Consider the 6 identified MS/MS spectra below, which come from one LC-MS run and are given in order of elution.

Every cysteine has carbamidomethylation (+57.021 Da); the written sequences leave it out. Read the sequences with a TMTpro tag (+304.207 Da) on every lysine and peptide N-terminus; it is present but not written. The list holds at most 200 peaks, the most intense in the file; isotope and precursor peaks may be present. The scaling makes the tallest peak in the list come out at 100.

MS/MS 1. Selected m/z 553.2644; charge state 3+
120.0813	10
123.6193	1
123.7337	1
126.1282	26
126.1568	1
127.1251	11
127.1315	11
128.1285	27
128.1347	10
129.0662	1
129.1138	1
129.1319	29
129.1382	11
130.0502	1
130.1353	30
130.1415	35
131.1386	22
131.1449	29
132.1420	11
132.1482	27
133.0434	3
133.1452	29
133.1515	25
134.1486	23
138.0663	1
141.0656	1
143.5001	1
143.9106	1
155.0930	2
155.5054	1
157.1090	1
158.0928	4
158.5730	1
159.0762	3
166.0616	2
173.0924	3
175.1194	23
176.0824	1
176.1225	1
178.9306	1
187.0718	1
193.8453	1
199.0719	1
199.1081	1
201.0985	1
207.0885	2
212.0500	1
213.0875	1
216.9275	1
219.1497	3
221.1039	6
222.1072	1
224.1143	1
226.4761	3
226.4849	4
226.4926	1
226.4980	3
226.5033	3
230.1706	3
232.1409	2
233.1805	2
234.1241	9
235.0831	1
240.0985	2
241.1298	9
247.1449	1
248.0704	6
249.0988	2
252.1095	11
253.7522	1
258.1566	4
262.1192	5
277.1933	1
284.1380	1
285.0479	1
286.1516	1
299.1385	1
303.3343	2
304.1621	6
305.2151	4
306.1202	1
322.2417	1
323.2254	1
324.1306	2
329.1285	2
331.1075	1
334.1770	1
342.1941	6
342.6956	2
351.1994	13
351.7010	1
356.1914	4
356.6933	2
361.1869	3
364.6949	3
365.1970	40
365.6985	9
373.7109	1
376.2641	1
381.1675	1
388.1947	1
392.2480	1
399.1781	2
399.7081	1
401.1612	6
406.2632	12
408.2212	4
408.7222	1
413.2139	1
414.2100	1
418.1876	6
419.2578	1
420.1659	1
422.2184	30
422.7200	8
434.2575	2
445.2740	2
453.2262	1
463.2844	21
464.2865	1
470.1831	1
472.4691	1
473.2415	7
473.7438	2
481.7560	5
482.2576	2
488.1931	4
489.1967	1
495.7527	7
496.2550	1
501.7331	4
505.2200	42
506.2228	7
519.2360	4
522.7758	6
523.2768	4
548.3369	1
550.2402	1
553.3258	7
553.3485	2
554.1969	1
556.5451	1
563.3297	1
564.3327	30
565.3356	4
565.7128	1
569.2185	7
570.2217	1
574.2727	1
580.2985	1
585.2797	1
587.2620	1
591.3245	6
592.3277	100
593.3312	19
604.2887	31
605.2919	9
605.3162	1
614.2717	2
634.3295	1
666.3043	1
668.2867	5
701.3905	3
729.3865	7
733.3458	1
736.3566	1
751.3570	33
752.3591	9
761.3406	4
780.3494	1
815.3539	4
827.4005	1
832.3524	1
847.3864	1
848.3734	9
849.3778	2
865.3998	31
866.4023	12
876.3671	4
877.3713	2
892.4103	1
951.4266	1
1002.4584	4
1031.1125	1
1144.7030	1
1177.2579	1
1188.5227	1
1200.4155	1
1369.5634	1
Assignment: TGEHNFVSCM[Oxidation]R (prob. 99%)
Mass error: +2.5 ppm
Peak labels: b3 592.3277 | y4-64 505.2200 | b4(2+) 365.1970 | tag reporter 130.1415 | y6-64 751.3570 | y5-64 604.2887 | y7-64 865.3998 | b5(2+) 422.2184 | a3 564.3327 | tag reporter 130.1353 | tag reporter 133.1452 | tag reporter 131.1449 | tag reporter 129.1319 | tag reporter 128.1285 | tag reporter 132.1482 | tag reporter 126.1282 | tag reporter 133.1515 | tag reporter 134.1486 | y1 175.1194 | tag reporter 131.1386 | b2 463.2844 | b3+i 593.3312 | b1 406.2632 | y7-64+i 866.4023 | tag reporter 129.1382 | int HN 252.1095 | tag reporter 127.1315 | tag reporter 132.1420 | tag reporter 127.1251 | tag reporter 128.1347 | immonium F 120.0813 | y6-64+i 752.3591 | int NF-28 234.1241 | y5-64+i 605.2919 | b4(2+)+i 365.6985 | b5(2+)+i 422.7200 | y4 569.2185 | b4 729.3865 | b6(2+) 495.7527 | y4-64+i 506.2228 | int SC 248.0704 | y3-64 418.1876 | int NF 262.1192 | y5 668.2867 | whole tag 305.2151 | y1-17 158.0928 | y2-64 258.1566 | b4-18(2+) 356.1914 | a3+i 565.3356 | y6 815.3539 | y8-64 1002.4584 | a4 701.3905 | immonium C(cam) 133.0434 | int GE-28 159.0762 | int FV-28 219.1497 | int NFV 361.1869 | int GEH 324.1306 | b2-18 445.2740 | b4-18(2+)+i 356.6933 | y6-18(2+) 399.1781 | b2+i 464.2865 | y10-64 1188.5227 | b6(2+)+i 496.2550 | int FV 247.1449 | b5-18(2+) 413.2139 | int GEH-18 306.1202 | int GE 187.0718 | int FVS 334.1770 | y4+i 570.2217 | int HN-28 224.1143 | immonium R 129.1138 | y1-18 157.1090 | y1+i 176.1225

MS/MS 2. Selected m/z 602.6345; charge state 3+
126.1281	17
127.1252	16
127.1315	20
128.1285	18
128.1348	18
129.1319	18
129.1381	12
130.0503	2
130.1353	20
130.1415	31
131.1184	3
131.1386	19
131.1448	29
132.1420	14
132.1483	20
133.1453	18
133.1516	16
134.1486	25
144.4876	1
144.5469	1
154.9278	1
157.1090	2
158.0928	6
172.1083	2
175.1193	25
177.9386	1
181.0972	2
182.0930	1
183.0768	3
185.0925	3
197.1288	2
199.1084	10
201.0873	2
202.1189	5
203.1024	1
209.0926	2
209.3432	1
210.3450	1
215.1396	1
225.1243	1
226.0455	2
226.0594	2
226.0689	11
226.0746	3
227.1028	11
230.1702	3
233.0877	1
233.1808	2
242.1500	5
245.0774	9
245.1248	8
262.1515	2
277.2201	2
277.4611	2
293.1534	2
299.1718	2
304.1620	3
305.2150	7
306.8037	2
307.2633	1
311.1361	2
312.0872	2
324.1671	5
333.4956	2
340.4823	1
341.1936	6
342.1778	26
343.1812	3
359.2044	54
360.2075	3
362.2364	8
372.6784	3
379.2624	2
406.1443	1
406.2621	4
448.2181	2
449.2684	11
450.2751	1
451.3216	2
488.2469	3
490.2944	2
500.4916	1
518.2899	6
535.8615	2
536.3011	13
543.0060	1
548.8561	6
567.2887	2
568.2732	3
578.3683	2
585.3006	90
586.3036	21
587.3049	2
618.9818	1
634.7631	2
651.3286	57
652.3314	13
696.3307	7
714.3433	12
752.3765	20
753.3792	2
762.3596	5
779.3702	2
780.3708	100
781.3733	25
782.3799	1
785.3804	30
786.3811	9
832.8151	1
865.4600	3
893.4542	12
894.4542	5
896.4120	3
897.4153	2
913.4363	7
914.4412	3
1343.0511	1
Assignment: GSSDELQAEPEPSR (prob. 99%)
Mass error: +2.9 ppm
Peak labels: b5 780.3708 | y5 585.3006 | b4 651.3286 | y3 359.2044 | tag reporter 130.1415 | y7 785.3804 | tag reporter 131.1448 | y3-17 342.1778 | y1 175.1193 | b5+i 781.3733 | tag reporter 134.1486 | y5+i 586.3036 | tag reporter 130.1353 | a5 752.3765 | tag reporter 132.1483 | tag reporter 127.1315 | tag reporter 131.1386 | tag reporter 128.1285 | tag reporter 129.1319 | tag reporter 128.1348 | tag reporter 133.1453 | tag reporter 126.1281 | tag reporter 133.1516 | tag reporter 127.1252 | tag reporter 132.1420 | b4+i 652.3314 | b3 536.3011 | tag reporter 129.1381 | y6 714.3433 | b6 893.4542 | int EP 227.1028 | b2 449.2684 | int EP-28 199.1084 | int DE 245.0774 | y7+i 786.3811 | y2-17 245.1248 | b1 362.2364 | whole tag 305.2150 | y8 913.4363 | y6-18 696.3307 | b3-18 518.2899 | y1-17 158.0928 | y3-18 341.1936 | b6+i 894.4542 | b5-18 762.3596 | int LQ 242.1500 | y8+i 914.4412 | int PS 185.0925 | a6 865.4600 | y3+i 360.2075 | y8-17 896.4120 | y3-17+i 343.1812 | y5-17 568.2732 | int AE-18 183.0768 | y4 488.2469 | int AE 201.0873 | int EP-18 209.0926 | y5-18 567.2887 | y5(2+) 293.1534 | a5+i 753.3792 | y8-17+i 897.4153 | y8-18(2+) 448.2181 | y5+2i 587.3049 | y2 262.1515 | y1-18 157.1090 | b2+i 450.2751 | b5+2i 782.3799

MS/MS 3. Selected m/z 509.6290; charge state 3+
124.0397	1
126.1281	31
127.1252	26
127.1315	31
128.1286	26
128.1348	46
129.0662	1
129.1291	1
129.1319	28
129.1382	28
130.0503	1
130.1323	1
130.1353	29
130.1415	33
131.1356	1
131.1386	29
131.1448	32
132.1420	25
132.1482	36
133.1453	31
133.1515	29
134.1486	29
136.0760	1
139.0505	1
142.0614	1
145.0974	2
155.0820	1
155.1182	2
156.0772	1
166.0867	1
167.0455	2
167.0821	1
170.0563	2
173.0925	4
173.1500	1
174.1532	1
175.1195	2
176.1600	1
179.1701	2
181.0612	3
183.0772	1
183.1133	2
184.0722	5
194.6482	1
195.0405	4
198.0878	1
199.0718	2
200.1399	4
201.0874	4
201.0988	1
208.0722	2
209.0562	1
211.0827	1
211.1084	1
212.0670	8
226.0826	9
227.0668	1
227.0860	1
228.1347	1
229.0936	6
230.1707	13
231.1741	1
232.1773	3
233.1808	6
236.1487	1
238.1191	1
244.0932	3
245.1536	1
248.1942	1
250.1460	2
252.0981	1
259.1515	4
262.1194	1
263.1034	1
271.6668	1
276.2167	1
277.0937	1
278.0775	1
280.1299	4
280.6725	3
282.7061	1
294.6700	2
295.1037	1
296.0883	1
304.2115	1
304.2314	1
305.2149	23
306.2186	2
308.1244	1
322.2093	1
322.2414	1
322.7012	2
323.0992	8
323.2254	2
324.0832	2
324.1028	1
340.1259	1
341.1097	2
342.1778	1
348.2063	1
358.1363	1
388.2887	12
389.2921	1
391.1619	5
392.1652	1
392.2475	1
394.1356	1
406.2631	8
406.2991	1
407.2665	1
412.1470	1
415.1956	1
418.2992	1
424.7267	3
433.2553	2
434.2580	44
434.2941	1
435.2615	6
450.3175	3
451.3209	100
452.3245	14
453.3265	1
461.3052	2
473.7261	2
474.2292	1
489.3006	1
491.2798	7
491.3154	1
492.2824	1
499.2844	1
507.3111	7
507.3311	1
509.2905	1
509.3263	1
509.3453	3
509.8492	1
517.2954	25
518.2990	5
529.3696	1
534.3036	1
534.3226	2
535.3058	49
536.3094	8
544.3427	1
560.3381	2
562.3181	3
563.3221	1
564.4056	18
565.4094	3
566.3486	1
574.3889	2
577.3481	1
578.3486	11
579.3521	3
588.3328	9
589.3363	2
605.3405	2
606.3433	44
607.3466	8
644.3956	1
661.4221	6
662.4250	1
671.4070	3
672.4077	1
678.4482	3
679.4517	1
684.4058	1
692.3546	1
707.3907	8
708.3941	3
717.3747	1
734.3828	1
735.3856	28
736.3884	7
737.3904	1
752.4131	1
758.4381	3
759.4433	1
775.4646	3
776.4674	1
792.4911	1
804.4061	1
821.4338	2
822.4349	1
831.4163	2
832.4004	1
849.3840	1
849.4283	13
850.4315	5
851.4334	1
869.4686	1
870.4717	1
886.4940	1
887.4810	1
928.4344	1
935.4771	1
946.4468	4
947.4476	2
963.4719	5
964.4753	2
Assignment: ETAENNLK (prob. 99%)
Mass error: +3.6 ppm
Peak labels: y1 451.3209 | b2 535.3058 | tag reporter 128.1348 | b1 434.2580 | b3 606.3433 | tag reporter 132.1482 | tag reporter 130.1415 | tag reporter 131.1448 | tag reporter 126.1281 | tag reporter 133.1453 | tag reporter 127.1315 | tag reporter 134.1486 | tag reporter 133.1515 | tag reporter 130.1353 | tag reporter 131.1386 | tag reporter 129.1382 | b4 735.3856 | tag reporter 129.1319 | tag reporter 127.1252 | tag reporter 128.1286 | tag reporter 132.1420 | b2-18 517.2954 | whole tag 305.2149 | y2 564.4056 | y1+i 452.3245 | b5 849.4283 | a3 578.3486 | int EN-18 226.0826 | b3-18 588.3328 | b3+i 607.3466 | b2+i 536.3094 | a1 406.2631 | a4 707.3907 | a2 507.3111 | b4+i 736.3884 | y3-17 661.4221 | int NN 229.0936 | b1+i 435.2615 | b5+i 850.4315 | b6 963.4719 | b2-18+i 518.2990 | int TA 173.0925 | int AE 201.0874 | b6-17 946.4468 | int NL-28 200.1399 | y3 678.4482 | int EN 244.0932 | a3+i 579.3521 | y2+i 565.4094 | y4-17 775.4646 | a4+i 708.3941 | b3-18+i 589.3363 | a5 821.4338 | int TA-28 145.0974 | whole tag+i 306.2186 | b6+i 964.4753 | b6-17+i 947.4476 | b5-18 831.4163 | a1+i 407.2665 | int NN-28 201.0988 | y1-17 434.2941 | b4-18 717.3747 | y3-17+i 662.4250 | a6 935.4771 | y4-17+i 776.4674 | tag reporter 129.1291 | int NL 228.1347 | a5+i 822.4349 | tag reporter 131.1356 | int EN-18+i 227.0860 | int ENN 358.1363 | int ENN-18 340.1259 | b5+2i 851.4334 | b5-17 832.4004 | b4+2i 737.3904 | y3+i 679.4517 | y4 792.4911 | y1+2i 453.3265 | tag reporter 130.1323 | int TA-18 155.0820 | int AE-18 183.0772 | y2(2+) 282.7061 | int NNL 342.1778

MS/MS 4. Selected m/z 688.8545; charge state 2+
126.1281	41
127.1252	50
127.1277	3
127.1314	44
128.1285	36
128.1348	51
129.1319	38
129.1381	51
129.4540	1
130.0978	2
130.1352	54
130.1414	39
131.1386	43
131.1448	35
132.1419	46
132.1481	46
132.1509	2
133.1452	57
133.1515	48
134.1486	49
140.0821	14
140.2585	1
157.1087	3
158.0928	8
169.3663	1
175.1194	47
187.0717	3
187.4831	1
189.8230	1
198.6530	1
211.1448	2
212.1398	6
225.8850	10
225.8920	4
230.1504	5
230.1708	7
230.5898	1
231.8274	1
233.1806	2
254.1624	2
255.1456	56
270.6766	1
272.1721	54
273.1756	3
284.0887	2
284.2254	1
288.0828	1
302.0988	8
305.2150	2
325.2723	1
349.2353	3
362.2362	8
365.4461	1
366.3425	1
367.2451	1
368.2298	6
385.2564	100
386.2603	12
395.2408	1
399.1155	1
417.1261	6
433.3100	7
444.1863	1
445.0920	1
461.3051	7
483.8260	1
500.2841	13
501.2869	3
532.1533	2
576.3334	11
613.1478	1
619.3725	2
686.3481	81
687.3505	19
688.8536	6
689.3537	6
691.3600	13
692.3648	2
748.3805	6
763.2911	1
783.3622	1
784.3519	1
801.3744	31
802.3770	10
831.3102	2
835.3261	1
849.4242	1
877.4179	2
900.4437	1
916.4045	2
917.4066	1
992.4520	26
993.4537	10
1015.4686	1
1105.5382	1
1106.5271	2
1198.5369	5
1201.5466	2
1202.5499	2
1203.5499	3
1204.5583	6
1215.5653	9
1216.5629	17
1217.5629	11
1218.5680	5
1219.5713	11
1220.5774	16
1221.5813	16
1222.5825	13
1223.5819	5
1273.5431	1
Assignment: GVDDGEDIPR (prob. 99%)
Mass error: +2.9 ppm
Peak labels: y3 385.2564 | y6 686.3481 | tag reporter 133.1452 | y2-17 255.1456 | y2 272.1721 | tag reporter 130.1352 | tag reporter 129.1381 | tag reporter 128.1348 | tag reporter 127.1252 | tag reporter 134.1486 | tag reporter 133.1515 | y1 175.1194 | tag reporter 132.1481 | tag reporter 132.1419 | tag reporter 127.1314 | tag reporter 131.1386 | tag reporter 126.1281 | tag reporter 130.1414 | tag reporter 129.1319 | tag reporter 128.1285 | tag reporter 131.1448 | y7 801.3744 | b7 992.4520 | y6+i 687.3505 | y4 500.2841 | b4 691.3600 | y3+i 386.2603 | b3 576.3334 | y7+i 802.3770 | b7+i 993.4537 | y1-17 158.0928 | b1 362.2362 | int DGE 302.0988 | b2 461.3051 | a2 433.3100 | int DDGE 417.1261 | parent(2+)+i 689.3537 | y3-17 368.2298 | b5 748.3805 | parent(2+) 688.8536 | int GE 187.0717 | y1-18 157.1087 | y2+i 273.1756 | y4+i 501.2869 | tag reporter 127.1277 | tag reporter 132.1509 | int DGE-18 284.0887 | whole tag 305.2150 | b6 877.4179 | b4+i 692.3648 | y8 916.4045 | y2-18 254.1624 | int IP 211.1448 | b8 1105.5382 | int DDG 288.0828 | y7-18 783.3622 | a6 849.4242 | y7-17 784.3519 | y8+i 917.4066 | y9 1015.4686 | y3-18 367.2451

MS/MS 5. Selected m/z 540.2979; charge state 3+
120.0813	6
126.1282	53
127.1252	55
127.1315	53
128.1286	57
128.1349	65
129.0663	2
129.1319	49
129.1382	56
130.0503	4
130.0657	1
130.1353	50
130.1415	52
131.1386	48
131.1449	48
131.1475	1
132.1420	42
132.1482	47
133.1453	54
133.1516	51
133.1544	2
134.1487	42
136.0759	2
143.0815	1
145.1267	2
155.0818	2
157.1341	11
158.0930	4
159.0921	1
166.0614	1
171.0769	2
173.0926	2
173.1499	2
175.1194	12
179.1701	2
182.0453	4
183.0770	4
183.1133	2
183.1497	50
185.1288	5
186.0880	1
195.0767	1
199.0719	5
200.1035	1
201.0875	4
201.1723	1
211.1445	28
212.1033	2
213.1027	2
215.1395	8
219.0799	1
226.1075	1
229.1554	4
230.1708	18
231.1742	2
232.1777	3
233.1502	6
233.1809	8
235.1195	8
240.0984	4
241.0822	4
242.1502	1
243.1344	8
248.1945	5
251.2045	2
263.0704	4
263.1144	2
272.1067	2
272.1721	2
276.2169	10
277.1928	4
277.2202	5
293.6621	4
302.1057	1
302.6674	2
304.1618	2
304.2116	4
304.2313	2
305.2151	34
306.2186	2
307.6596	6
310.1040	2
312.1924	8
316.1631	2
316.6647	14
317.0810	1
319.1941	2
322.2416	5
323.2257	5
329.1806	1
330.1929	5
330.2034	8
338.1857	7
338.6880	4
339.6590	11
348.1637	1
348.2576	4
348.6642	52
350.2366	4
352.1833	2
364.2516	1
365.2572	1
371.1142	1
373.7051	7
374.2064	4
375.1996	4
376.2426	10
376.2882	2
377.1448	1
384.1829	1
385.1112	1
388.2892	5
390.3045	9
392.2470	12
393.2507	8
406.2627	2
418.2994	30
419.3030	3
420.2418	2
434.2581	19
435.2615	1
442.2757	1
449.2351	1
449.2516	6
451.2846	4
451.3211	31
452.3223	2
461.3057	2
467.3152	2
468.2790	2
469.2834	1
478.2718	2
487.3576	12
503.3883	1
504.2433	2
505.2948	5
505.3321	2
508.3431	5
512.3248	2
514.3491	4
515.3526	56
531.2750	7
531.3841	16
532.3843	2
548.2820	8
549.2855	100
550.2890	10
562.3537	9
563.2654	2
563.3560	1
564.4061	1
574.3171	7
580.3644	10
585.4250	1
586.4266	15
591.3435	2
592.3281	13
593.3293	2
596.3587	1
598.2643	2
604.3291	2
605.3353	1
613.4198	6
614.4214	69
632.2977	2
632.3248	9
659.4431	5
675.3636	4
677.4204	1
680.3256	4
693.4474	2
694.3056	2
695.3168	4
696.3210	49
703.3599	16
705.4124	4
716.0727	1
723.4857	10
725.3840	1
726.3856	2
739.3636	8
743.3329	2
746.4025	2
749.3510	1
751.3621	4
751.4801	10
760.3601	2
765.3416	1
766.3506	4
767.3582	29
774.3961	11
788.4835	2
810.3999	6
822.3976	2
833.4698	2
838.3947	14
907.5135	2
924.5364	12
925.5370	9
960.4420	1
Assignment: LIQEAQQEAER (prob. 90%)
Mass error: +4.4 ppm
Peak labels: tag reporter 128.1349 | tag reporter 128.1286 | tag reporter 129.1382 | tag reporter 127.1252 | tag reporter 133.1453 | tag reporter 126.1282 | tag reporter 127.1315 | tag reporter 130.1415 | tag reporter 133.1516 | tag reporter 130.1353 | tag reporter 129.1319 | tag reporter 131.1386 | tag reporter 131.1449 | tag reporter 132.1482 | tag reporter 134.1487 | tag reporter 132.1420 | whole tag 305.2151 | b1 418.2994 | b2 531.3841 | y1 175.1194 | a1 390.3045 | b3 659.4431 | y1-17 158.0930 | y3 375.1996 | b1+i 419.3030 | y6 760.3601 | b4 788.4835 | y4 504.2433 | whole tag+i 306.2186 | y2 304.1618 | y5 632.2977 | y6-17 743.3329 | tag reporter 133.1544 | b2+i 532.3843 | y8 960.4420 | tag reporter 131.1475 | a2 503.3883

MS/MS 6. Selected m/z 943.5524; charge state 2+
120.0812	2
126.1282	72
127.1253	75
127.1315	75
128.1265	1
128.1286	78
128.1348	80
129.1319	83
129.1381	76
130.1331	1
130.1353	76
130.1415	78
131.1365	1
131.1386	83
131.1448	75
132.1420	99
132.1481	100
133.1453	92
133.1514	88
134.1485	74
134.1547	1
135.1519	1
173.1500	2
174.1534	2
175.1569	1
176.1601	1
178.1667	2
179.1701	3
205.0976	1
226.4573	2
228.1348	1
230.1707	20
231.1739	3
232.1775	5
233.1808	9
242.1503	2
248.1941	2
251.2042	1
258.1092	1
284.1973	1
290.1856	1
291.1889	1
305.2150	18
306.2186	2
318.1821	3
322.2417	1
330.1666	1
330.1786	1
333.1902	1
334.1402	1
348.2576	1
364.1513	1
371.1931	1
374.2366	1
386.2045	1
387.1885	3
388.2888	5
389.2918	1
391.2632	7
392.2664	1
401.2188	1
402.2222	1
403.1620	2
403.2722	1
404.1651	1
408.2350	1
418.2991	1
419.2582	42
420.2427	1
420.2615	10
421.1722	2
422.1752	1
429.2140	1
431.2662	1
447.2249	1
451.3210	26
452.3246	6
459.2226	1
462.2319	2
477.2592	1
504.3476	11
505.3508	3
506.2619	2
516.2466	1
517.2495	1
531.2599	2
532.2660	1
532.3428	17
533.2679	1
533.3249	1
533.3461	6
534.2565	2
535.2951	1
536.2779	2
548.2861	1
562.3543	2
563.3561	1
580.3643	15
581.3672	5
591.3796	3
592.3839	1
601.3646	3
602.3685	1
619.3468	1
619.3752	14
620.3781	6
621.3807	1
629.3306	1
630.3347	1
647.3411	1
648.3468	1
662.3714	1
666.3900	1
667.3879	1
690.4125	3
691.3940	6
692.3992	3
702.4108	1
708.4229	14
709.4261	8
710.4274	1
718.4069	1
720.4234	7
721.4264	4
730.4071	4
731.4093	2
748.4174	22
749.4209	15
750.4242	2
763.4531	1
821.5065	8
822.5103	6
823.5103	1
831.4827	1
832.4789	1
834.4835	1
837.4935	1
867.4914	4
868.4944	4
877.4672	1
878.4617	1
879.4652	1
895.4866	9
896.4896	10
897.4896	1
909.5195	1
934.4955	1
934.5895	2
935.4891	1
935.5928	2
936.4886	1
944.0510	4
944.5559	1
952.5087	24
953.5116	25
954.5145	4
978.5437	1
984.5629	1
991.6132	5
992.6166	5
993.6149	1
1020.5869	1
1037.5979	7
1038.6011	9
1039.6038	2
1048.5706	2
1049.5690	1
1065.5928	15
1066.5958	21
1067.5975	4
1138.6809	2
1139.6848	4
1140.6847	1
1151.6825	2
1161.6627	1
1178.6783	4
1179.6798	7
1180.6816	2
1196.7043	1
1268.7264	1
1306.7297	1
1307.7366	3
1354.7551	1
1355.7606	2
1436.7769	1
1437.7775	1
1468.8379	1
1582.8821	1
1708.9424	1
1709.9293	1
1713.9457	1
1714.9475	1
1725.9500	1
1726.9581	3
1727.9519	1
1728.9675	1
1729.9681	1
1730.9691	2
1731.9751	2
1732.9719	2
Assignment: NLSEFGLIQEK (prob. 99%)
Mass error: +5.1 ppm
Peak labels: tag reporter 132.1481 | tag reporter 132.1420 | tag reporter 133.1453 | tag reporter 133.1514 | tag reporter 129.1319 | tag reporter 131.1386 | tag reporter 128.1348 | tag reporter 128.1286 | tag reporter 130.1415 | tag reporter 130.1353 | tag reporter 129.1381 | tag reporter 131.1448 | tag reporter 127.1253 | tag reporter 127.1315 | tag reporter 134.1485 | tag reporter 126.1282 | b1 419.2582 | y1 451.3210 | b6+i 953.5116 | b6 952.5087 | b4 748.4174 | whole tag 305.2150 | b2 532.3428 | y2 580.3643 | b7 1065.5928 | b4+i 749.4209 | y3 708.4229 | b3 619.3752 | a2 504.3476 | b1+i 420.2615 | b5 895.4866 | y4 821.5065 | y3+i 709.4261 | a4 720.4234 | a1 391.2632 | a7 1037.5979 | b2+i 533.3461 | y3-17 691.3940 | y4+i 822.5103 | b3+i 620.3781 | y1+i 452.3246 | y6+i 992.6166 | y2+i 581.3672 | y6 991.6132 | b4-18 730.4071 | b8 1178.6783 | b6+2i 954.5145 | a4+i 721.4264 | a5 867.4914 | a5+i 868.4944 | y3-17+i 692.3992 | a2+i 505.3508 | b3-18 601.3646 | y3-18 690.4125 | a3 591.3796 | int FGL 318.1821 | y2-18 562.3543 | y7 1138.6809 | whole tag+i 306.2186 | immonium F 120.0812 | y5+i 935.5928 | b4+2i 750.4242 | y5 934.5895 | int SEFG 421.1722 | b4-18+i 731.4093 | int IQ 242.1503 | b7-17 1048.5706 | tag reporter 134.1547 | int QE 258.1092 | tag reporter 131.1365 | tag reporter 130.1331 | a1+i 392.2664 | a3+i 592.3839 | y3+2i 710.4274 | b9 1306.7297 | y2-18+i 563.3561 | y4+2i 823.5103 | b6-17 935.4891 | tag reporter 128.1265 | b3-18+i 602.3685 | b5-17+i 879.4652 | y9 1354.7551 | b5-17 878.4617 | int EFG 334.1402 | tag reporter 135.1519 | b7-17+i 1049.5690 | b3+2i 621.3807 | y6+2i 993.6149 | int FG 205.0976 | int GLI 284.1973 | int SEF 364.1513 | int FGLI 431.2662 | b6-18 934.4955 | int LSE 330.1666 | int EFGL 447.2249 | int IQE 371.1931

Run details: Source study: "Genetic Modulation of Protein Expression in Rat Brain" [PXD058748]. Sampled organism(s): Rattus norvegicus. Sample conditions: material: whole brain. Peptides were generated by digestion with trypsin. Instrument = Orbitrap Fusion; fragmentation = HCD.